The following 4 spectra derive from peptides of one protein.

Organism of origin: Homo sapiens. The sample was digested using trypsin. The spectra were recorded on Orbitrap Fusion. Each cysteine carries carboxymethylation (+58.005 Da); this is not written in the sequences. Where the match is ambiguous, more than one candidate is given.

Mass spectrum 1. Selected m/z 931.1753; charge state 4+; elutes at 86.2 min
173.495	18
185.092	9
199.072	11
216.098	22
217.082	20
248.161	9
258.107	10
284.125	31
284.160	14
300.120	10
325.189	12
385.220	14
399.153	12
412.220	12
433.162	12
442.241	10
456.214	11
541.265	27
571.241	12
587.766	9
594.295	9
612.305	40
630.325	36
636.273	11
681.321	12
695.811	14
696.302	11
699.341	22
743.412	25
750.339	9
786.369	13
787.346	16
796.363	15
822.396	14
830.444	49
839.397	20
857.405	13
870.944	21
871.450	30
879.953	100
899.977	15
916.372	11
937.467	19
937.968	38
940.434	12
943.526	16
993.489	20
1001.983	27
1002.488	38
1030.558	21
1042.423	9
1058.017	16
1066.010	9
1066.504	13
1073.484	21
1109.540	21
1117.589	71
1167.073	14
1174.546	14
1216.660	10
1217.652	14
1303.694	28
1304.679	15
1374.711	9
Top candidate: SPVQEASSATDTDTNSQEDPADTASVSSLSLSTGHTK
P(correct): 95%
Ions assigned: y18++ 879.953, y11 1117.589, y8 830.444, b6 612.305, y20++ iso1 1002.488, y19++ iso1 937.968, y6 630.325, DPA internal 284.125, y18-NH3++ 871.450, y13 1303.694, y20++ 1001.983, b5 541.265, y7 743.412, TN internal 216.098, b7 699.341, y18-H2O++ 870.944, y10 1030.558, b11 1073.484, y22++ 1109.540, b9-H2O 839.397, y20-NH3++ 993.489, TD internal 217.082, y19++ 937.467, y9 943.526, b12 1174.546, y3 385.220, b3 284.160, b9 857.405, y21++ iso1 1066.504, b8 786.369, b7-H2O 681.321, DPAD internal 399.153, PVQ internal 325.189, b10-H2O 940.434, b4 412.220, TDTD internal 433.162, PADTA internal 456.214, TD-H2O internal 199.072, y12 1216.660, y4 442.241, y2 248.161, b6-H2O 594.295, y14 1374.711, y21++ 1066.010, b2 185.092

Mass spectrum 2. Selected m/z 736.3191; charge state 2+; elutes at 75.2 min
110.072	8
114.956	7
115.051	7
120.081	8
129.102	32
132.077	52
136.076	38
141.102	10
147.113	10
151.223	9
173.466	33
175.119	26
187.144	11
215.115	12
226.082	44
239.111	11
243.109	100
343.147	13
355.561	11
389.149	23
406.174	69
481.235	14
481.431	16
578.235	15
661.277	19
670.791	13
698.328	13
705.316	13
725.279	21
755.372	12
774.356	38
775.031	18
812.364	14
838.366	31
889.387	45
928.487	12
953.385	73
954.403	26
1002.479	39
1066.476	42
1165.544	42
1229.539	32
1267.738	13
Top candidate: NQYIDLM(ox)NQCR
P(correct): 99%
Ions assigned: b2 243.109, y7 953.385, b3 406.174, y7-CH4SO 889.387, b2-NH3 226.082, y8 1066.476, y9-CH4SO 1165.544, y8-CH4SO 1002.479, y6-CH4SO 774.356, imm Y 136.076, y9 1229.539, y6 838.366, y1 175.119, b3-NH3 389.149, y5 725.279, y5-CH4SO 661.277, y4 578.235, y10-NH3++ 670.791, a2 215.115

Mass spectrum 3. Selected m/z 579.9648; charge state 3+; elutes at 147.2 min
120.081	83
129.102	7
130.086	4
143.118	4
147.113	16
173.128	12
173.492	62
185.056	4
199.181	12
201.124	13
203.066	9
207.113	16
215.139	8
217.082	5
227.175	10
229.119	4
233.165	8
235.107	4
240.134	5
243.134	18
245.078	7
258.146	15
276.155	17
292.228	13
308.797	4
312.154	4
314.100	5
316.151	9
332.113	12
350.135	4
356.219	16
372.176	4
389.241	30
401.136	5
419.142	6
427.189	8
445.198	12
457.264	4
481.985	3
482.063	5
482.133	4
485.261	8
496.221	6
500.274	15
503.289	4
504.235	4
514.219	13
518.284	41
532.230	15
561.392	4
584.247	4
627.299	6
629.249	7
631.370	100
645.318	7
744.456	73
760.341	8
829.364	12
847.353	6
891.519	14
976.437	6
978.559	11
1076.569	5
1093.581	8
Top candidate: LSDESLDSFLIELEK
P(correct): 99%
Ions assigned: y5 631.370, imm F 120.081, y6 744.456, y4 518.284, y3 389.241, IE internal 243.134, y2 276.155, y1 147.113, SF-CO internal 207.113, LIE internal 356.219, y2-H2O 258.146, b5 532.230, y4-H2O 500.274, y7 891.519, b5-H2O 514.219, b2 201.124, b8-H2O 829.364, a2 173.128, b4 445.198, LI-CO internal 199.181, y8 978.559, LI internal 227.175, b3 316.151, SD internal 203.066, IE-CO internal 215.139, y9 1093.581, b7 760.341, b4-H2O 427.189, IELE internal 485.261, DE internal 245.078, y1-H2O 129.102, b6 645.318, b9-H2O 976.437, SDES internal 419.142, b6-H2O 627.299, ES internal 217.082, y9-NH3 1076.569, y1-NH3 130.086, SF internal 235.107, LD internal 229.119, ELE internal 372.176, FLIE internal 503.289, DSF internal 350.135, a5 504.235, SD-H2O internal 185.056

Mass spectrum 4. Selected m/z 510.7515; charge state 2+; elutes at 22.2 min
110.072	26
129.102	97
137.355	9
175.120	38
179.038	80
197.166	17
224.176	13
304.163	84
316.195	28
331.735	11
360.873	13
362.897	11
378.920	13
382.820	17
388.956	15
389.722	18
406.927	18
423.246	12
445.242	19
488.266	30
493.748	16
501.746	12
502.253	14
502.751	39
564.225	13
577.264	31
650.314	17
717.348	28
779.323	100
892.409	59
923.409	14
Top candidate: KLSDASDER
P(correct): 99%
Ions assigned: y7 779.323, y2 304.163, y8 892.409, y1 175.120, y5 577.264, b7 717.348, b2-H2O 224.176, parent-H2O++ 501.746

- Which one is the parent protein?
  Protein FAM91A1 (FAM91A1, Q658Y4).

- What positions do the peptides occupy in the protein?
  NQYIDLMNQCR (132-142), SPVQEASSATDTDTNSQEDPADTASVSSLSLSTGHTK (340-376), LSDESLDSFLIELEK (412-426), KLSDASDER (669-677).

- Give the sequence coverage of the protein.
  Coverage: 72 of 838 residues, 9%.